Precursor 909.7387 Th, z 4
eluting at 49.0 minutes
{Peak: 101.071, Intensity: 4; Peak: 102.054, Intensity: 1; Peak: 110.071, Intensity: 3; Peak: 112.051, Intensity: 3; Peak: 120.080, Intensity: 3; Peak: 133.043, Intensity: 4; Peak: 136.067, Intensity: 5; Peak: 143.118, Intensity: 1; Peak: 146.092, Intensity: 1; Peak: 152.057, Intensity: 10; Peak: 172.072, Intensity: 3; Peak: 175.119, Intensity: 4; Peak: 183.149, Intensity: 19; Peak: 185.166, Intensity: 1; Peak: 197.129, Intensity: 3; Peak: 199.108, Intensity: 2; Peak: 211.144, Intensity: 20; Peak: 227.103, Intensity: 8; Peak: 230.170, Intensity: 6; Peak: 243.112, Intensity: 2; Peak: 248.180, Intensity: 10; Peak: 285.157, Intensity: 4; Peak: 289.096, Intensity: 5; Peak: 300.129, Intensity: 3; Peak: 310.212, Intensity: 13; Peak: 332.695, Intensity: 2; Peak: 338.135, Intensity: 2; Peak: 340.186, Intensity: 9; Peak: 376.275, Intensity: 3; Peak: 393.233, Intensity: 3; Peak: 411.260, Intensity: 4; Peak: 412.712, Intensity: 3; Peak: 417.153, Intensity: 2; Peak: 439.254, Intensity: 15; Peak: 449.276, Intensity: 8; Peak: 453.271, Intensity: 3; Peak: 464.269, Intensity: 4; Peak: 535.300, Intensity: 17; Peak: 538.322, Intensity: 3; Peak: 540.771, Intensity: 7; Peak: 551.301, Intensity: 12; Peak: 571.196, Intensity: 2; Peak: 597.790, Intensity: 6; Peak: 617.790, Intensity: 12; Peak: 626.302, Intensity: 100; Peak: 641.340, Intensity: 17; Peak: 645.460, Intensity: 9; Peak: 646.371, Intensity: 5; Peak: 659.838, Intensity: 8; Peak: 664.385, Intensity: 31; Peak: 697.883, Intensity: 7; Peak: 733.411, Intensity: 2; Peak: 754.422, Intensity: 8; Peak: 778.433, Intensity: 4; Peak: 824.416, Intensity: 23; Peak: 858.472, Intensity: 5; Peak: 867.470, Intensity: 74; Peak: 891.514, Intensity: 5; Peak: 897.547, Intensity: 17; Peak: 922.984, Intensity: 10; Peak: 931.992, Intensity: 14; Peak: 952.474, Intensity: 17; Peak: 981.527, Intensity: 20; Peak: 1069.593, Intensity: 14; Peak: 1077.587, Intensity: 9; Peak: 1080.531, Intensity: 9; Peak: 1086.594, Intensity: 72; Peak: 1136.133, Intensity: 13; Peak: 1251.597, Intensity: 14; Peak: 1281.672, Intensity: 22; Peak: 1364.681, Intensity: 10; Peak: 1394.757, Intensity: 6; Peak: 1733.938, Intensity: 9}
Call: [+229.1629]-YASIC[+58.0055]QQNGIVPIVEPEILPDGDHDLK[+229.1629]R
Reliability: very likely
Fragment annotation:
imm Q	101.07
imm E	102.05
imm H	110.07
NG internal	172.07
y1	175.12
PI-CO internal	183.15
VP internal	197.13
EP-CO internal	199.11
PI internal	211.14
EP internal	227.10
cleaved tag	230.17
NGI internal	285.16
QNG internal	300.13
IVP internal	310.21
PEI internal	340.19
b1	393.23
PIVE internal	439.25
y5^2	449.28
PEIL internal	453.27
b2	464.27
y7^2	535.30
b3	551.30
y9^2	641.34
y3	645.46
b4-H2O	646.37
b4	664.39
y10^2	697.88
y11^2	754.42
y13-H2O^2	858.47
y13^2	867.47
y5	897.55
y14-H2O^2	922.98
y14^2	931.99
y15^2	981.53
y7	1069.59
y17-H2O^2	1077.59
y17^2	1086.59
y18^2	1136.13
y9	1281.67
y10	1394.76
y13	1733.94

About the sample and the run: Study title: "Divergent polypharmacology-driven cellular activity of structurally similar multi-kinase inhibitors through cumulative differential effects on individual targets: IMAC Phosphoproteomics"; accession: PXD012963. Taxon: Homo sapiens. H1155 cells treated 3 h with 1 µM drug or DMSO; TMT 6-plex labelling, basic pH reversed-phase fractionation into 12 fractions, IMAC phosphopeptide enrichment; nano C18 LC, 120 min gradient, Q Exactive Plus data-dependent MS/MS. Sample conditions: strain: NCI-H1155; material: cells; health: lung cancer cell line; dose: 1 µM; time: 3 h; extract: IMAC phosphopeptide enrichment; tmt channels: DMSO vehicle, foretinib, cabozantinib (duplicates each). Protease: trypsin.